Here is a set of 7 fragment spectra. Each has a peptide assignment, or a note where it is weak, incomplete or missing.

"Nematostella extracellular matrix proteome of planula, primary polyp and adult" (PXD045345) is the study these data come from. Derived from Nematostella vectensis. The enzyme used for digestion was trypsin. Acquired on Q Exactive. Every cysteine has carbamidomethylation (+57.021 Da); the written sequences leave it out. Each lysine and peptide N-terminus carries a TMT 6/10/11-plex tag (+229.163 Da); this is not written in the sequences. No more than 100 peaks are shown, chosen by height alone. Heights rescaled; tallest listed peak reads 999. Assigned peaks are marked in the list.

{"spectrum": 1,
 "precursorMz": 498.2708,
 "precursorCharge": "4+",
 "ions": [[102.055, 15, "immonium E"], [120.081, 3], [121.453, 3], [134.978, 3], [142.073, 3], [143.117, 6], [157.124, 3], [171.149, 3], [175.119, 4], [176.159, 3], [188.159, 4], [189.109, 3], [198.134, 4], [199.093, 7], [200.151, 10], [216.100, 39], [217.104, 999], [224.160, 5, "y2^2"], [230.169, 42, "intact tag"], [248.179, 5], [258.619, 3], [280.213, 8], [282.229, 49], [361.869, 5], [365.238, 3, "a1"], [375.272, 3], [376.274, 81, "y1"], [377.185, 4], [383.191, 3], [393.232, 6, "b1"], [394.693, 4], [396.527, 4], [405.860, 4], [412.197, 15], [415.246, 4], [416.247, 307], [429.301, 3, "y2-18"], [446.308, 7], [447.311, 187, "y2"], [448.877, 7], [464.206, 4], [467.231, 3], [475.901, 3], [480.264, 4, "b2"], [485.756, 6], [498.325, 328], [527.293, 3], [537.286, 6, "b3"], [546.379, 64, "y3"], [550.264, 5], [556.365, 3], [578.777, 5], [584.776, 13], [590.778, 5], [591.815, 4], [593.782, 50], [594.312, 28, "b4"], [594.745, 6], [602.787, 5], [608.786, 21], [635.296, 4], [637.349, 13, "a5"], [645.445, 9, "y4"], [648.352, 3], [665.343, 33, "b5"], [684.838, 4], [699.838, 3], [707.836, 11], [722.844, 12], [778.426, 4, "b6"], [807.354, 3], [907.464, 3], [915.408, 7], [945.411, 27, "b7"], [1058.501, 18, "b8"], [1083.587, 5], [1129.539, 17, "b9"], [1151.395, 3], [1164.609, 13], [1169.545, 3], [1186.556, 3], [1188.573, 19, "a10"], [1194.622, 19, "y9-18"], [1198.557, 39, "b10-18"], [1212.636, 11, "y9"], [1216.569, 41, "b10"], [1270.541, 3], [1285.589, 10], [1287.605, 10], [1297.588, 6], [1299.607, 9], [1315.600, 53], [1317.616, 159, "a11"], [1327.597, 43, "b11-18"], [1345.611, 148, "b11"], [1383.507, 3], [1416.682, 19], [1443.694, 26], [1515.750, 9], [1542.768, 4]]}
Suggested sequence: YSGGAIELASEVVAK with a calcium ion in place of two protons (+37.947 Da); the site is not settled
Probability: 90%

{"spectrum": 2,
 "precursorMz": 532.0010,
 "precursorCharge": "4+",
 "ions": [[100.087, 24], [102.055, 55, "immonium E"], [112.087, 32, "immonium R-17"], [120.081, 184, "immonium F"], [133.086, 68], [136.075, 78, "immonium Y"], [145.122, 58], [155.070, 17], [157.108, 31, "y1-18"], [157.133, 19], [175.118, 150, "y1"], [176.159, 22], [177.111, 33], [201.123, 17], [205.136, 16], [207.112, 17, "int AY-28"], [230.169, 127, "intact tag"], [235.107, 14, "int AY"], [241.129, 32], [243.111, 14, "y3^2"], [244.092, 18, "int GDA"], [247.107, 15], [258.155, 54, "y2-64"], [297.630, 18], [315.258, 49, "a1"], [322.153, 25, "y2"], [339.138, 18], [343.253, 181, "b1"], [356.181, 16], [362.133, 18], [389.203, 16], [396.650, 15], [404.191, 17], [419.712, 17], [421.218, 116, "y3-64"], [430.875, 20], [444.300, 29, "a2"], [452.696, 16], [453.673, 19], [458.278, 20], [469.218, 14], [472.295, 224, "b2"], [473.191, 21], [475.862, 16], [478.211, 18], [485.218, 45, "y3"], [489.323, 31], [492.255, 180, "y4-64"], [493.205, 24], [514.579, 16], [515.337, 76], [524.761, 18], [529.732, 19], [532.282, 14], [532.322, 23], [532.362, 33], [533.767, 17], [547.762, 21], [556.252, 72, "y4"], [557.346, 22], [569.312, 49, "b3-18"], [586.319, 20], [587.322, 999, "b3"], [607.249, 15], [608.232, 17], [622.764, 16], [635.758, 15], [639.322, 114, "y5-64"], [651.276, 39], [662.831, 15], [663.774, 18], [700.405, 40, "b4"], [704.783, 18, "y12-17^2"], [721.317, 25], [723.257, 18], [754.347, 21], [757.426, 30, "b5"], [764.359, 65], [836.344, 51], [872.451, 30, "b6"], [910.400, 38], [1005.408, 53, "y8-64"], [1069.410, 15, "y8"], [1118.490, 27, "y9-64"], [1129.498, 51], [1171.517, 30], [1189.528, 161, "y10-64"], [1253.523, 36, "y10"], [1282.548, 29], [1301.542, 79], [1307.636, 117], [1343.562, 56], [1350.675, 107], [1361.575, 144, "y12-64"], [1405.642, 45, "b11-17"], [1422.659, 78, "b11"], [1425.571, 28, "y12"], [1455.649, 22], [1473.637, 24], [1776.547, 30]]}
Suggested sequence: LEDLGDAIVNDFAYM[Oxidation]R, carrying a calcium ion in place of two protons (+37.947 Da) at an undetermined site
Probability: 90%

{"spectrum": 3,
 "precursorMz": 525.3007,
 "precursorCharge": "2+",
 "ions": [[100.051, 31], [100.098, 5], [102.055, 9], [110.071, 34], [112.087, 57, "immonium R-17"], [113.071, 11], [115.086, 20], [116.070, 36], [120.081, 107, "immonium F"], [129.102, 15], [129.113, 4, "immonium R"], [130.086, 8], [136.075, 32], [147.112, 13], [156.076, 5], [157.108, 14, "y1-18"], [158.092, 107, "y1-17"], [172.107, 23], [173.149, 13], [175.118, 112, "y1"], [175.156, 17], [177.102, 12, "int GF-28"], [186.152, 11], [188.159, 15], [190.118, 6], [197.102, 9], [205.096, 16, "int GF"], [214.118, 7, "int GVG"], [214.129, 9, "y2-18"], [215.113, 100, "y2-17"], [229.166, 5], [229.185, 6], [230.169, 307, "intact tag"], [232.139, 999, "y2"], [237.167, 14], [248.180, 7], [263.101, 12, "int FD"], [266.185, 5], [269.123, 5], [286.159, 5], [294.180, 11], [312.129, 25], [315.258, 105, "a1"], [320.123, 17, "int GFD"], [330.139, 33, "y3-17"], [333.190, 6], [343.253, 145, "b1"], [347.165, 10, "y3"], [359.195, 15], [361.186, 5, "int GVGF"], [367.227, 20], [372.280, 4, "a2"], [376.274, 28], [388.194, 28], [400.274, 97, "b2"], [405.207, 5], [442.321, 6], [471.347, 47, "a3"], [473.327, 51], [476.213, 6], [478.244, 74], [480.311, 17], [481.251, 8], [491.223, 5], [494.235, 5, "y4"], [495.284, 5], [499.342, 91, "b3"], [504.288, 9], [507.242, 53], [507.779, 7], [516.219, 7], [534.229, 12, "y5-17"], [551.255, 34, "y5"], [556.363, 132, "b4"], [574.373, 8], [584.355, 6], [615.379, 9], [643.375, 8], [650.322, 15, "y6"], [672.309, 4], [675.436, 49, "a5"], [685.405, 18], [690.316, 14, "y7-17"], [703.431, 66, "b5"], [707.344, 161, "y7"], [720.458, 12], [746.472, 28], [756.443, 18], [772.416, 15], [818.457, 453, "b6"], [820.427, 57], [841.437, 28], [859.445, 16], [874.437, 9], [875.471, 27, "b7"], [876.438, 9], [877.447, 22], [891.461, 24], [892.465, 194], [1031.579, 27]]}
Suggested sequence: IGVGFDGR
Probability: 99%
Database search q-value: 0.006; Specificity: one end was not made by the enzyme

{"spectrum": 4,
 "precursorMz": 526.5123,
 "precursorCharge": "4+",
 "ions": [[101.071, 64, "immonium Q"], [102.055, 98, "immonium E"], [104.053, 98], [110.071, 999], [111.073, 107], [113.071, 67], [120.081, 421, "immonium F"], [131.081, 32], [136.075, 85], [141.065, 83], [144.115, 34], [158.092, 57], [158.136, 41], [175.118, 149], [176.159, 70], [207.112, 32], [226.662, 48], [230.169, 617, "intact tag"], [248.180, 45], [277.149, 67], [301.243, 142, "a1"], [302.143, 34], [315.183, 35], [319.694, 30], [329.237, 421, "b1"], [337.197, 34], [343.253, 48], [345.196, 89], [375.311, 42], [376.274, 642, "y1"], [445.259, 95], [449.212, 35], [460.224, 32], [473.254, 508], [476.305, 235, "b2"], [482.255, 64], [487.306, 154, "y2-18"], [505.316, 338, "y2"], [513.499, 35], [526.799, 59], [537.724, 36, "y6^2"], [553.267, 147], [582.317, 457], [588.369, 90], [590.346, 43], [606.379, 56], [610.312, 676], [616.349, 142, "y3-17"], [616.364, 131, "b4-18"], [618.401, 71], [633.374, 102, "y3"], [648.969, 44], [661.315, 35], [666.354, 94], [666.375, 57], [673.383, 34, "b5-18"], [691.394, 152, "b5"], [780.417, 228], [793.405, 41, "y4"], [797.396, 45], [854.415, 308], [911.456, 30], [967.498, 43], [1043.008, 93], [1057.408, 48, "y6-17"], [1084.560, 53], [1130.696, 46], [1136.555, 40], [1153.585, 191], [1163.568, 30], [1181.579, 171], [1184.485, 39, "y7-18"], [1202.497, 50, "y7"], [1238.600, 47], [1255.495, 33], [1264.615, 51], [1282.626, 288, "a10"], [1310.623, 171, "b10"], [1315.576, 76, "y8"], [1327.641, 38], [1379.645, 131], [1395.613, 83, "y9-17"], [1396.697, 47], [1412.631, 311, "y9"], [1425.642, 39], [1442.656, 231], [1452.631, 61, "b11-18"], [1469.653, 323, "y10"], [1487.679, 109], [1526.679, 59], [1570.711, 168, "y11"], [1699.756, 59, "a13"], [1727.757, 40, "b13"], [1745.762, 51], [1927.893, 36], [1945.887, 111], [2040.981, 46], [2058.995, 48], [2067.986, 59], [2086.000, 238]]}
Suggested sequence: VFGTGPLQNECQEK with a calcium ion in place of two protons (+37.947 Da); the site is not settled
Probability: 90%

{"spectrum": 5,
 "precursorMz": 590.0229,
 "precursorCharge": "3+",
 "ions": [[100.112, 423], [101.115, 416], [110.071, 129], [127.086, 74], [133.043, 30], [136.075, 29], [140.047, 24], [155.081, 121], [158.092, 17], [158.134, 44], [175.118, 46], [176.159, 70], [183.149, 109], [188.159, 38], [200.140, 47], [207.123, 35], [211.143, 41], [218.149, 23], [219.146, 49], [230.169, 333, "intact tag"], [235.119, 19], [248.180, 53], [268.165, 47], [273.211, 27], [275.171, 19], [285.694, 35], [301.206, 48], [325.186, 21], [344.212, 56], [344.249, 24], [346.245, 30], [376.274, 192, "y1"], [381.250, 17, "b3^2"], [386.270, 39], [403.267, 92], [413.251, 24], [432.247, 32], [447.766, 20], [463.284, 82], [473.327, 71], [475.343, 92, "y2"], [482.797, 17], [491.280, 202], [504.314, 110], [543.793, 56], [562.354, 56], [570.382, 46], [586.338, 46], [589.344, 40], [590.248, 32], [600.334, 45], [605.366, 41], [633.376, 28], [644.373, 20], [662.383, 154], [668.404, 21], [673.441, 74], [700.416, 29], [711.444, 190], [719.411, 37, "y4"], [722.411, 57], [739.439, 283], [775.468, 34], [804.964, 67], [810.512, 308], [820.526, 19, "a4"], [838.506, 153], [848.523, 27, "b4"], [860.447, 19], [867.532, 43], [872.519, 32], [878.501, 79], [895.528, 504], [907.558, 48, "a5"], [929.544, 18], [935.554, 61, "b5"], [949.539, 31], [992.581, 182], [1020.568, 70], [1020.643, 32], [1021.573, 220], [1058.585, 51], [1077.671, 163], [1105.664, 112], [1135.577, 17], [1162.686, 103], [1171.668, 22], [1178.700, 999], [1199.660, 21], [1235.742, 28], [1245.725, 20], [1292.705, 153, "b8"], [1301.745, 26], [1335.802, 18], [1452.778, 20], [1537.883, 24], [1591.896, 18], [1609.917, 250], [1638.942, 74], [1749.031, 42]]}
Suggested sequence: KSSSSLEDVK selected as M+1
Probability: 70%

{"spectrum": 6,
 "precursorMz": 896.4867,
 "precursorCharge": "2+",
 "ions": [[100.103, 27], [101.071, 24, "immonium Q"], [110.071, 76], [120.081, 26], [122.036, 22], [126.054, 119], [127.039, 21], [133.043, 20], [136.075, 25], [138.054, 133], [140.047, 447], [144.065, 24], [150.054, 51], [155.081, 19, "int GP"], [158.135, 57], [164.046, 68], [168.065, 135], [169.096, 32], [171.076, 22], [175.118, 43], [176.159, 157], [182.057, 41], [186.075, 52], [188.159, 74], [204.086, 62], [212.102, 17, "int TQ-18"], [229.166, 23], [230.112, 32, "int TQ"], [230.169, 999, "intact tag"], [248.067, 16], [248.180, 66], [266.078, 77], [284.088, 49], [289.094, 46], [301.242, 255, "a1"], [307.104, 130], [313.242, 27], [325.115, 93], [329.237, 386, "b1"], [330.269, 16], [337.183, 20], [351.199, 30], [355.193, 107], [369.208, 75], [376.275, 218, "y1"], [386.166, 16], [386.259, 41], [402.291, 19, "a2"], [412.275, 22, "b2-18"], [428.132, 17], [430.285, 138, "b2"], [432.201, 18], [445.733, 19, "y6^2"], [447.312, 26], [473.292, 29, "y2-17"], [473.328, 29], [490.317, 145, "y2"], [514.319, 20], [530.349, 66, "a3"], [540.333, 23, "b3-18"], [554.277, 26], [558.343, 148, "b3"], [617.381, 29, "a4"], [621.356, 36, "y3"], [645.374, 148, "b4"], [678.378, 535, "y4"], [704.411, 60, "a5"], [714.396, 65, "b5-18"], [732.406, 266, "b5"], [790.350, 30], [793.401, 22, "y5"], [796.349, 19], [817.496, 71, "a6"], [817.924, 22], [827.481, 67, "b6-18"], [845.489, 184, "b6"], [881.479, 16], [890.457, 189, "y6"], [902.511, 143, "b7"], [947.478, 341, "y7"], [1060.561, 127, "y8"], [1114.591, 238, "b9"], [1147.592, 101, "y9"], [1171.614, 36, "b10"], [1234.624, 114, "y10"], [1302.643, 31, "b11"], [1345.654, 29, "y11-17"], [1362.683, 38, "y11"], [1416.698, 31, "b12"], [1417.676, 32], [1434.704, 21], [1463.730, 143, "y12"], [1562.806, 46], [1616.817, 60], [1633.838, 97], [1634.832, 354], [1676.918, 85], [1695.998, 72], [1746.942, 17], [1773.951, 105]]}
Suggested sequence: VTQSSLGPN[Deamidated]GMNK
Probability: 99%
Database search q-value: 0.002

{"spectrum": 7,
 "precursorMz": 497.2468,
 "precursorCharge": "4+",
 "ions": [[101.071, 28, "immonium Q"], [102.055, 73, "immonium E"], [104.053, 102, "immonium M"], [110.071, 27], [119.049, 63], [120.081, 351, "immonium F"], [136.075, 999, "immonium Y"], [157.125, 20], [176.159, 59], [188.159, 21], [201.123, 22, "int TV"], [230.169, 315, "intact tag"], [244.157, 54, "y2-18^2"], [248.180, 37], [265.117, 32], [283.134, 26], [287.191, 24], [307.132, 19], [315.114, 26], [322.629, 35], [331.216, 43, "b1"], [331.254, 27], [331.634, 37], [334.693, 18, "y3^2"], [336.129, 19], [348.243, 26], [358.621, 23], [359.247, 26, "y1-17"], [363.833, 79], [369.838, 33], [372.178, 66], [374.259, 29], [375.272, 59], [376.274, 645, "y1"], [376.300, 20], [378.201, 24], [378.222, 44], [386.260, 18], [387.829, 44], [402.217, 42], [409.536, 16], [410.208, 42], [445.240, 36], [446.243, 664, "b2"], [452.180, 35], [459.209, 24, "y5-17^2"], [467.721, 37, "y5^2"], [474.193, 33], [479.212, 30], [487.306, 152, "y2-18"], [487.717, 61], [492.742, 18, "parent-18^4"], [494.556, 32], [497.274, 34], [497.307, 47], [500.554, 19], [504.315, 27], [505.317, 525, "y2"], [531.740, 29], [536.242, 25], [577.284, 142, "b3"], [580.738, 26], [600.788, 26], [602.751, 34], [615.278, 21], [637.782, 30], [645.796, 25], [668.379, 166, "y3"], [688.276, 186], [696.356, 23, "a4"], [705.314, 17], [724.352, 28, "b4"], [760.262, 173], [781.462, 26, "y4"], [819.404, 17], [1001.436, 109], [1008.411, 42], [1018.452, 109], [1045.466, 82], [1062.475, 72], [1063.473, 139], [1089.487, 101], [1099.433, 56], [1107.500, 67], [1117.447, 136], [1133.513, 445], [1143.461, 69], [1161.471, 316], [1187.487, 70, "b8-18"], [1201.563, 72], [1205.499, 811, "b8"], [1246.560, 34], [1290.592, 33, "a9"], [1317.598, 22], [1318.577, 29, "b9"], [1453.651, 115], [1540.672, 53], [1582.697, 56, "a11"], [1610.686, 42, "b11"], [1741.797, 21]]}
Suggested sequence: TDMFQTVDLYEK with a calcium ion in place of two protons (+37.947 Da) (unlocalised)
Probability: 90%